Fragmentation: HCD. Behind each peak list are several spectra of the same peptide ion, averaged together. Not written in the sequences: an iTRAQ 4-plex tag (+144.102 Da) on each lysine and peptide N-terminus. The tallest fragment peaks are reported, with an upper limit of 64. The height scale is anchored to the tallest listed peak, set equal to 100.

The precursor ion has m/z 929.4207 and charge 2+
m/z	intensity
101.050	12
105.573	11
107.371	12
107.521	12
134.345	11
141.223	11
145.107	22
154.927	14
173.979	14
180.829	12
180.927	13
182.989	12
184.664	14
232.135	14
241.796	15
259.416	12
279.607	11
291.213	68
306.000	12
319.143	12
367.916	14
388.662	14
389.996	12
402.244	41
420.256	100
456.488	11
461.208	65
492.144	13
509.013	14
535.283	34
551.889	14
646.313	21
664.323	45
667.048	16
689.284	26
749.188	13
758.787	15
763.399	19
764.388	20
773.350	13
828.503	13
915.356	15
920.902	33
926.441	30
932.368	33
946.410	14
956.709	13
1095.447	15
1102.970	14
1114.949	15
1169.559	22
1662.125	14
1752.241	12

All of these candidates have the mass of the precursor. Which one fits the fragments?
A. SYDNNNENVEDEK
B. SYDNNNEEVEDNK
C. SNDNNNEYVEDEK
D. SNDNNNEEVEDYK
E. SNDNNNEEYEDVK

C. b and y ions that find a matching peak: 7 for A, 2 for B, 12 for C, 7 for D and 7 for E.

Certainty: 99%
Annotation:
145.107 whole tag
232.135 b1
291.213 y1
402.244 y2-18
420.256 y2
461.208 b3
535.283 y3
646.313 y4-18
664.323 y4
689.284 b5
763.399 y5
915.356 b7-17
920.902 parent-17^2
926.441 y6
932.368 b7
1095.447 b8
1169.559 y8